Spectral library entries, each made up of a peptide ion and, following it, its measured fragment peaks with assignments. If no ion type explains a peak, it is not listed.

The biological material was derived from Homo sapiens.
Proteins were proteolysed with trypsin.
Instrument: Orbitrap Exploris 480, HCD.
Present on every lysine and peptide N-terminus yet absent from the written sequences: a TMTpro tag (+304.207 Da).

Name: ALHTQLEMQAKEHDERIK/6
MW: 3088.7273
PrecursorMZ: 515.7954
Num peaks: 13
110.071 100 imm. H
112.087 5 imm. R-NH3
305.214 47 cleaved tag
313.701 6 b3++
364.225 4 b4++
376.252 17 b1
425.278 11 y4++
428.254 11 b5++
451.320 22 y1
482.791 4 y5++
484.796 4 b6++
489.336 22 b2
549.317 9 b7++
Reliability: 99%